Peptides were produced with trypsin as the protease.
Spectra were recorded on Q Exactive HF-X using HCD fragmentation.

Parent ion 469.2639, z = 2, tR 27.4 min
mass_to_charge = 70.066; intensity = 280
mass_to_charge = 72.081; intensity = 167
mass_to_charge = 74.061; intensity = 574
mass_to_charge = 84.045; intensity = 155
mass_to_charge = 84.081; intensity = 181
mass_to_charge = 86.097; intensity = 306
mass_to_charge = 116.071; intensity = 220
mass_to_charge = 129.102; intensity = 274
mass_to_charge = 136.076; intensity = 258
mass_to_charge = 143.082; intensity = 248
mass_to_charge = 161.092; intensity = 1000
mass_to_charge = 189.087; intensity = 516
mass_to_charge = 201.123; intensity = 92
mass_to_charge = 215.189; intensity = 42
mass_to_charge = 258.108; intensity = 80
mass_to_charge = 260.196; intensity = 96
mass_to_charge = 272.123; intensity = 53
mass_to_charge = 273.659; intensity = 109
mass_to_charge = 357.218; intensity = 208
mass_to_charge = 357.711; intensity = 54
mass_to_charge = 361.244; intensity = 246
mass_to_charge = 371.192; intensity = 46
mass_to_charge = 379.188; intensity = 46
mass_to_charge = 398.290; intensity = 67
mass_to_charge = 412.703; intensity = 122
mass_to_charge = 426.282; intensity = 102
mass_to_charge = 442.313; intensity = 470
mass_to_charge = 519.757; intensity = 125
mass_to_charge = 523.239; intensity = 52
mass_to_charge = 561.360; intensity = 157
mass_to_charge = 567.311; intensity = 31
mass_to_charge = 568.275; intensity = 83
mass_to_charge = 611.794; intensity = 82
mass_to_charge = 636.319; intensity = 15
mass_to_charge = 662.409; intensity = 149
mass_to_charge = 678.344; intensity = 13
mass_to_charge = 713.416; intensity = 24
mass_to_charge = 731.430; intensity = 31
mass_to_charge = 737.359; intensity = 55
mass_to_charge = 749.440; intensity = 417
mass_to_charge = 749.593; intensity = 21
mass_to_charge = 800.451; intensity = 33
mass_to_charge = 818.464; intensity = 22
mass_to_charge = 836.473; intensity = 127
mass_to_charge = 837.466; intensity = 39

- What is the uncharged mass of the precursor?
  With 1.00728 as the proton mass, (m/z − 1.00728) × 2 = 936.513 Da.

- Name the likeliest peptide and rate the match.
  TSSTSLTLK
ID confidence: 99%
Runners-up: none found

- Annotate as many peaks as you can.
  161.092  a2
74.061  a1
189.087  b2
749.440  y7
86.097  immonium L/I
129.102  y1-H2O
361.244  y3
84.081  immonium K-NH3
561.360  y5
662.409  y6
836.473  y8
260.196  y2
201.123  int. SL
258.108  b3-H2O
731.430  y7-H2O
818.464  y8-H2O

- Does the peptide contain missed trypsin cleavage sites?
  Missed sites: 0.

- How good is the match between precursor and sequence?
  Theory gives m/z 469.2637; the error is then +0.5 ppm.

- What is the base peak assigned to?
  At m/z 161.092 the ion is a2, which denotes the first 2 residues (TS), charge 1+, minus CO.